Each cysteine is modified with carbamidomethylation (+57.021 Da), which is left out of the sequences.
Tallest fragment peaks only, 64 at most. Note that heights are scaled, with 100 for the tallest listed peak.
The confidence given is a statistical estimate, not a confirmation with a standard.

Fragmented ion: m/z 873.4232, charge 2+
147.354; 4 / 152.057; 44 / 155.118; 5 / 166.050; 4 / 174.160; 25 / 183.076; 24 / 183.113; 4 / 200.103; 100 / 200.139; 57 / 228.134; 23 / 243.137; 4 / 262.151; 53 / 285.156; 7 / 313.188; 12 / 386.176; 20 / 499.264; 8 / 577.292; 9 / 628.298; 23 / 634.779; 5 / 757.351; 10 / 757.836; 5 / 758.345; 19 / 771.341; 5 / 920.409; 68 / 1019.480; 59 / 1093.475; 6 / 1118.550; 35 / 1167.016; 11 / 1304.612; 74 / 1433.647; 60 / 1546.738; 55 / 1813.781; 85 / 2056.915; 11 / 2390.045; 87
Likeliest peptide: AQIEGEVVYEELGN(-nh3)GR (0.70)
Neutral mass: 1744.832 Da
Peak assignments: 183.076 [b2-NH3], 200.103 [b2], 313.188 [b3], 386.176 [y4], 499.264 [y5], 628.298 [b6], 757.351 [y7], 920.409 [y8], 1019.480 [y9], 1118.550 [b10], 1304.612 [y12], 1433.647 [y13], 1546.738 [y14]

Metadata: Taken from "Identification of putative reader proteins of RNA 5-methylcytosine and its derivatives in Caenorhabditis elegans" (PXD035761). The sample was prepared from Caenorhabditis elegans. Experimental condition: material: whole worm lysate, RNA bait pulldown; time: gravid adult; medium: NGM plates with E. coli HB101. Cleavage enzyme: trypsin. Which instrument? Q Exactive. Where isotope peaks gave a fragment's charge, it was converted to its singly charged m/z.